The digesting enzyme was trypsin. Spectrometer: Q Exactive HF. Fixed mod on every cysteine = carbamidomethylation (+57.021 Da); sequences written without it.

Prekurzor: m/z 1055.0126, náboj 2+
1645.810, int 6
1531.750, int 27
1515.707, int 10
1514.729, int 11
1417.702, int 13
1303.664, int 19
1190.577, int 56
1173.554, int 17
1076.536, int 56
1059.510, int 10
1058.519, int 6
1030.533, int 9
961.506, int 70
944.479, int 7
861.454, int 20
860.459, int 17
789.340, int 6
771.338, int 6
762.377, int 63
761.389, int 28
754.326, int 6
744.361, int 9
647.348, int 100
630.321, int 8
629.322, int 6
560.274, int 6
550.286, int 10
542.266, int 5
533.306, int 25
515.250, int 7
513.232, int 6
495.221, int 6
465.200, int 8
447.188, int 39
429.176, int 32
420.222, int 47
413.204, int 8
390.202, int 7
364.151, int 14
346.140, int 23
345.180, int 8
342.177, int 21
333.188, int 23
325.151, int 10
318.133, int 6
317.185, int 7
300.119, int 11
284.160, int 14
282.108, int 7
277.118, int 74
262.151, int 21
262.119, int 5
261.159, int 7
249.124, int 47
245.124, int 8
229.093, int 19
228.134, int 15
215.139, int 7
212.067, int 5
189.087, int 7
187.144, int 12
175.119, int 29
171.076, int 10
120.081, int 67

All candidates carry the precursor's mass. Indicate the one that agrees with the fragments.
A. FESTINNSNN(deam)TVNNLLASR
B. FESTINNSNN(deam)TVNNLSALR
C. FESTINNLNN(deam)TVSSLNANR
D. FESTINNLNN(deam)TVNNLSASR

D

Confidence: 98%
Assigned peaks: immonium F (120.08) | int ST-H2O (171.08) | y1 (175.12) | int TI-CO (187.14) | int ST (189.09) | int TI (215.14) | int IN (228.13) | int NN (229.09) | y2-NH3 (245.12) | a2 (249.12) | y2 (262.15) | b2 (277.12) | y3 (333.19) | int INN (342.18) | b3-H2O (346.14) | b3 (364.15) | y4 (420.22) | b4-H2O (447.19) | b4 (465.20) | y5 (533.31) | b5-H2O (560.27) | y6-NH3 (630.32) | y6 (647.35) | y7-NH3 (744.36) | y7 (761.39) | b7-NH3 (789.34) | y8 (860.46) | y9-NH3 (944.48) | y9 (961.51) | y10-H2O (1058.52) | y10-NH3 (1059.51) | y10 (1076.54) | y11-NH3 (1173.55) | y11 (1190.58) | y12 (1303.66) | y13 (1417.70) | y14-NH3 (1514.73) | y14 (1531.75)